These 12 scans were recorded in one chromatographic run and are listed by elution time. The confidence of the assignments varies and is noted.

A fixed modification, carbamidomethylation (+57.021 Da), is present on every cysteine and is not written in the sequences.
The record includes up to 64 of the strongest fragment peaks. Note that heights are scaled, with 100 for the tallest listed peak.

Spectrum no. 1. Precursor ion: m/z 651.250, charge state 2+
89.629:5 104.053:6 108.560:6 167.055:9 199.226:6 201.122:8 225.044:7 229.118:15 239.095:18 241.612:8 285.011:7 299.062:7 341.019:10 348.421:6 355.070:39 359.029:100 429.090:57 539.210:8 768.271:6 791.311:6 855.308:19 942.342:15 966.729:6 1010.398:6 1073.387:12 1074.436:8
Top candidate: IDMSSNN[+0.9840]GCM[+15.9949]R
Certainty: high
Competing matches: IDMSSN[+0.9840]NGCM[+15.9949]R [very low]
Formula: C47H80N16O21S3; Bonds covered: 5 of 10
Interpreted peaks, taking the likeliest candidate:
y4	539.210
y6	768.271
y7	855.308
y8	942.342
y9	1073.387
b2	229.118
y7-CH4SO	791.311
a2	201.122
imm(M)	104.053

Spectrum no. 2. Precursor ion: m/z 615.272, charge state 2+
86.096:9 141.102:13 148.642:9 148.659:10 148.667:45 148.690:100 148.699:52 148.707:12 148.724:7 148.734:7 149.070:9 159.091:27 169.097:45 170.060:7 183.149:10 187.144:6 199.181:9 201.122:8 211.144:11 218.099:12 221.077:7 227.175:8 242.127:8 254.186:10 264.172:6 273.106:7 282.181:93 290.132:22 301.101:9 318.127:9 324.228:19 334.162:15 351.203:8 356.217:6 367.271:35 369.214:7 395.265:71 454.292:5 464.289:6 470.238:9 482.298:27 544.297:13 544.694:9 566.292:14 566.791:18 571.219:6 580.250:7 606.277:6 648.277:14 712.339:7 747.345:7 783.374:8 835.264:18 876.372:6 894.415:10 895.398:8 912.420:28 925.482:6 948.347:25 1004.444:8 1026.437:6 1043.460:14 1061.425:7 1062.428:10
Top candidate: WMEANQHSLN
Certainty: high
Formula: C52H76N16O17S; Bonds covered: 5 of 9
Interpreted peaks:
y4	470.238
y6	712.339
y7	783.374
y8	912.420
y9	1043.460
b2	318.127
y8-H2O	894.415
y8-NH3	895.398
y9-NH3	1026.437
a2	290.132
imm(L/I)	86.096
imm(W)	159.091

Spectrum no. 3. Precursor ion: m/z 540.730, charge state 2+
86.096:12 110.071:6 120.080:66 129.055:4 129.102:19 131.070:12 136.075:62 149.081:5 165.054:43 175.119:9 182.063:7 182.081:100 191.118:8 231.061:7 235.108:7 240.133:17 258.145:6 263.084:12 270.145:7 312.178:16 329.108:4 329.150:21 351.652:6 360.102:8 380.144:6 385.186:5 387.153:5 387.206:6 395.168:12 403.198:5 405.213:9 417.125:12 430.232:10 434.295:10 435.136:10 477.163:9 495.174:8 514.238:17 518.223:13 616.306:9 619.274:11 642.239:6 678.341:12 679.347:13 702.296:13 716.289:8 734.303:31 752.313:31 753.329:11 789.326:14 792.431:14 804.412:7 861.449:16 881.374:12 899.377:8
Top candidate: EKYDTDFY
Certainty: low
Interpreted peaks:
y1	182.081
y2	329.150
b2	258.145
b6	752.313
b7	899.377
y5-H2O	642.239
b2-H2O	240.133
b3-H2O	403.198
b4-H2O	518.223
b5-H2O	619.274
b6-H2O	734.303
b7-H2O	881.374
internal YDT	380.144
internal YDTD	495.174
imm(F)	120.080
imm(Y)	136.075

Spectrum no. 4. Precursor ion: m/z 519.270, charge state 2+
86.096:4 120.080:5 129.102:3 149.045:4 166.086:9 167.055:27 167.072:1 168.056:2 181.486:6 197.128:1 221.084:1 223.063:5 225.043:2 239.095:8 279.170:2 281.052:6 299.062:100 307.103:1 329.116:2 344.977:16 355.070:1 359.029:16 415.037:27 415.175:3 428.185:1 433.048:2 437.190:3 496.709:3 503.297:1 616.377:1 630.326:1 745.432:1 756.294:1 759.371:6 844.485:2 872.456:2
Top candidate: LKDCIELF
Certainty: low
Interpreted peaks:
y1	166.086
y2	279.170
b5	630.326
b6	759.371
b7	872.456
imm(L/I)	86.096
imm(F)	120.080

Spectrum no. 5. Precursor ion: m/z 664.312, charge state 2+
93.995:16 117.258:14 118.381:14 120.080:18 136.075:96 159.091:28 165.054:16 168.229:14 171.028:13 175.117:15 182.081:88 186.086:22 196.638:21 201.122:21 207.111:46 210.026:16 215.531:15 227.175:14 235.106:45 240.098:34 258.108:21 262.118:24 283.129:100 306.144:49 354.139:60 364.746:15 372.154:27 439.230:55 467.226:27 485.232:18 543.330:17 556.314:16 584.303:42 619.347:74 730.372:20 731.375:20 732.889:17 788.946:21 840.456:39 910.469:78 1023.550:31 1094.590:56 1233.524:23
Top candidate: EQNIVFNAETY
Certainty: very high
Formula: C59H86N14O21; Bonds covered: 7 of 10
Interpreted peaks:
y1	182.081
y2	283.129
b2	258.108
b3	372.154
b4	485.232
b5	584.303
b6	731.375
b2-H2O	240.098
b3-H2O	354.139
b4-H2O	467.226
imm(F)	120.080
imm(Y)	136.075

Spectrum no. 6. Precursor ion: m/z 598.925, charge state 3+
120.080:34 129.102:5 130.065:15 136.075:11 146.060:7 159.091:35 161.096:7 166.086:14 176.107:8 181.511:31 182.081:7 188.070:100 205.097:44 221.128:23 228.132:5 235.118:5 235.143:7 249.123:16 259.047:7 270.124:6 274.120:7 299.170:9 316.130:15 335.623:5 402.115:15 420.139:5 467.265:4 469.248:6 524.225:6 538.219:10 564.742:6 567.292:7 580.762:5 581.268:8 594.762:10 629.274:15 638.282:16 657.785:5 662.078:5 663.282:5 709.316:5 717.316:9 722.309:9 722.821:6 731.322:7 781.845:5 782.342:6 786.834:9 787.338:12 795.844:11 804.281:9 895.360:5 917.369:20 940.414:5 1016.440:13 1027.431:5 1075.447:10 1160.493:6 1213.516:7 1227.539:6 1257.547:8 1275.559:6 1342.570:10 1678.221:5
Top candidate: FTDDDKTDHLSWEW
Certainty: very high
Formula: C81H107N19O28; Bonds covered: 7 of 13
Interpreted peaks:
y1	205.097
b2	249.123
b6	722.309
b9	1075.447
b9 2+	538.219
b10 2+	594.762
b11	1275.559
b11 2+	638.282
b12 2+	731.322
b13 2+	795.844
y2-H2O	316.130
b11-H2O	1257.547
b11-H2O 2+	629.274
b12-NH3 2+	722.821
b13-H2O 2+	786.834
b13-NH3 2+	787.338
a2	221.128
imm(F)	120.080
imm(W)	159.091

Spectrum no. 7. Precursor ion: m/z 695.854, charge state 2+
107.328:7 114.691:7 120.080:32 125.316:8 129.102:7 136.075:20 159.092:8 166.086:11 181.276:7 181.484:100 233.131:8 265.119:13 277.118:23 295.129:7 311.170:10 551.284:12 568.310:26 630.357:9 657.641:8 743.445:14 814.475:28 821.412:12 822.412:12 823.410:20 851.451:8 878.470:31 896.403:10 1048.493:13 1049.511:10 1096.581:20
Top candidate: KNPEVPVNFAEF
Certainty: high
Formula: C65H95N15O19; Bonds covered: 4 of 11
Interpreted peaks:
y1	166.086
y2	295.129
b5	568.310
b8	878.470
b10	1096.581
y2-H2O	277.118
b5-NH3	551.284
internal PVN	311.170
imm(F)	120.080

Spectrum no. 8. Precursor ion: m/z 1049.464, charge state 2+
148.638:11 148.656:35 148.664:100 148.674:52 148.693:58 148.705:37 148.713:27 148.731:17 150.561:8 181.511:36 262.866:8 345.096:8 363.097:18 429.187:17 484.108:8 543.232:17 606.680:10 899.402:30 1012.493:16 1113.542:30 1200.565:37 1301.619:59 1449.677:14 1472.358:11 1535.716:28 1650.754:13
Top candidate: LSSCDSFTSTINELNHCL
Certainty: very high
Formula: C86H136N24O33S2; Bonds covered: 9 of 17
Interpreted peaks:
y3	429.187
y4	543.232
y7	899.402
y8	1012.493
y9	1113.542
y10	1200.565
y11	1301.619
y13	1535.716
y14	1650.754
internal SCD	363.097

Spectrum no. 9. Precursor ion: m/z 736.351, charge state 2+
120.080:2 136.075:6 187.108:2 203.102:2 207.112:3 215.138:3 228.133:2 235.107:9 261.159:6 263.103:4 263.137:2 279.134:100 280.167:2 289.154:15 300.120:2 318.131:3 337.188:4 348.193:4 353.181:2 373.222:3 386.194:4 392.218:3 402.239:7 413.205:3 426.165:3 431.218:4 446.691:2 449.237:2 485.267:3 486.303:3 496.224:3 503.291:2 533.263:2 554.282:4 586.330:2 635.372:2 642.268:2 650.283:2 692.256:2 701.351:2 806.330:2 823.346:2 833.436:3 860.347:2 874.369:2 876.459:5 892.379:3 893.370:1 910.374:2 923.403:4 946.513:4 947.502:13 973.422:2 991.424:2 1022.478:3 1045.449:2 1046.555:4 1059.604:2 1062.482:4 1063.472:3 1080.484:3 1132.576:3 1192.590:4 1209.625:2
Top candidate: YSNEDTLSVALPY
Certainty: moderate
Interpreted peaks:
y2	279.134
y3	392.218
b7	823.346
b8	910.374
b10	1080.484
b6-H2O	692.256
b10-H2O	1062.482
internal SV	187.108
internal TL	215.138
imm(Y)	136.075

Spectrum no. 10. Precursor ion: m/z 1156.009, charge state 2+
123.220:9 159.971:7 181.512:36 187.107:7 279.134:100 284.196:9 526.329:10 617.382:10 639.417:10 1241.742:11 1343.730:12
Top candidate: ALVLELCCNDESGEDVEVPY
Certainty: low
Interpreted peaks:
y2	279.134
b3	284.196
b5	526.329
b6	639.417

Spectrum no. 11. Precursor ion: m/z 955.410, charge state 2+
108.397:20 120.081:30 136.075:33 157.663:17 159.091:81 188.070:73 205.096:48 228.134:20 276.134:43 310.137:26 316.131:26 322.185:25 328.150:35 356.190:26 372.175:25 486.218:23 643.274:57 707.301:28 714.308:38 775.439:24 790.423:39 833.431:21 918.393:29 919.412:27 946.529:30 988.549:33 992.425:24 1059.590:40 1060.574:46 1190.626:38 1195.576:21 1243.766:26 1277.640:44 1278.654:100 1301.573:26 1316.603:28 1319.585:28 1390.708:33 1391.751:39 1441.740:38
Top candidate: EVDYEAGDIPTEWEAW
Certainty: high
Formula: C87H116N18O31; Bonds covered: 5 of 15
Interpreted peaks:
y1	205.096
y2	276.134
y7	918.393
b6	707.301
b9	992.425
b12	1319.585
b12-H2O	1301.573
internal PTE	328.150
internal PTEWE	643.274
internal PTEWEA	714.308
imm(Y)	136.075
imm(W)	159.091

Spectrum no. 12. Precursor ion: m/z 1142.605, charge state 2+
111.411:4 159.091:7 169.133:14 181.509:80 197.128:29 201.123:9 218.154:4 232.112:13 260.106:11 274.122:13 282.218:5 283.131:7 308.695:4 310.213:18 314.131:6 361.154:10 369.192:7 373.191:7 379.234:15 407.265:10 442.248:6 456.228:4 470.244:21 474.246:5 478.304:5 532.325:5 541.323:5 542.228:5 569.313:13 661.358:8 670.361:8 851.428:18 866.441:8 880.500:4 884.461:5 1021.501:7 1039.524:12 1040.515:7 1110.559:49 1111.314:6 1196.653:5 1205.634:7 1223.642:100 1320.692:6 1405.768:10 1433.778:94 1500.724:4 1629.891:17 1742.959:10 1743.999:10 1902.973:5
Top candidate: VTWLAETTHALPIPVICVTY
Certainty: high
Formula: C107H166N24O29S; Bonds covered: 9 of 19
Interpreted peaks:
y2	283.131
y4	542.228
y7	851.428
b2	201.123
b9	1039.524
b10	1110.559
b11	1223.642
b12	1320.692
b13	1433.778
b15	1629.891
b3-H2O	369.192
b8-H2O	884.461
b9-H2O	1021.501
b11-H2O	1205.634
internal PV-CO	169.133
internal PV	197.128
internal CV-CO	232.112
internal CV	260.106
internal IC	274.122
internal IPV	310.213
internal CVT	361.154
internal VIC	373.191
internal PIPV	407.265
internal PVIC	470.244
internal PVICV	569.313
internal PVICVT	670.361
imm(W)	159.091

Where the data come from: The sample originates from Homo sapiens. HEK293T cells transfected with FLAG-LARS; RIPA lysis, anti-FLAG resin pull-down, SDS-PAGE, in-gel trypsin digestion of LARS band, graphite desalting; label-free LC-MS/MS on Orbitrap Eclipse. Conditions of this sample: strain: HEK293T; material: cells; genotype: overexpression of FLAG-tagged LARS; extract: anti-FLAG affinity purification, in-gel digest of LARS band. The digesting enzyme was trypsin. Acquisition was done on Orbitrap Eclipse.